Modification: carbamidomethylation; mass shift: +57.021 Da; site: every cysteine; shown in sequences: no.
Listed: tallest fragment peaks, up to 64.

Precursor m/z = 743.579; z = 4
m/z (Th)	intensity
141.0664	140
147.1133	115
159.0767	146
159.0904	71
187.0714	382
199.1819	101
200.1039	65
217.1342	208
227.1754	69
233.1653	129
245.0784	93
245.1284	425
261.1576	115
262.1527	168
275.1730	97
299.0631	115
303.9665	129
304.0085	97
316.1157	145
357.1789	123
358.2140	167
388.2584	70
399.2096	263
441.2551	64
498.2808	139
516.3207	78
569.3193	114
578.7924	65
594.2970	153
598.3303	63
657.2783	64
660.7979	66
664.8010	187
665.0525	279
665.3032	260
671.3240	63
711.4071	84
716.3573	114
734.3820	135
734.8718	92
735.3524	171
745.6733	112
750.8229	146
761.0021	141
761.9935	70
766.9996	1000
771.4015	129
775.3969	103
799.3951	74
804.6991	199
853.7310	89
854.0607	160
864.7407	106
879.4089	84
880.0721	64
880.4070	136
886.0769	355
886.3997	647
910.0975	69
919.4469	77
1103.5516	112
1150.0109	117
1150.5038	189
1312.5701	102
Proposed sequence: ADEPFIPSRGDSAQSTGCDTYM(ox)AVHSR (90%)
Molecular formula: C122H187N37O46S2
Calculated mass: 2970.2872 Da
Bonds covered: 13 of 26
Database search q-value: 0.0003
Protein match: Placenta-specific protein 9 (PLAC9, Q2TBK3)
Observed mass: 2970.287 Da
Peptide ends: one end was not made by the enzyme
Explained peaks:
766.9996 → y21 3+
245.1284 → y2-NH3
187.0714 → b2
886.0769 → y24 3+
399.2096 → y3
804.6991 → y22 3+
1150.5038 → y21 2+ iso1
262.1527 → y2
358.2140 → internal PFI
854.0607 → y23 3+ iso1
159.0767 → a2
750.8229 → y13 2+
316.1157 → b3
498.2808 → y4
1150.0109 → y21 2+
569.3193 → y5
716.3573 → y6
1312.5701 → y11
853.7310 → y23 3+
879.4089 → y7

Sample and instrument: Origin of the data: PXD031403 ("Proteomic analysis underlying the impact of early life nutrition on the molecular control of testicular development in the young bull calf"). Taxonomy: Bos taurus. The sample: material: testes parenchyma. Proteins were subjected to digestion with trypsin. MS instrument: Q Exactive | fragmentation: HCD.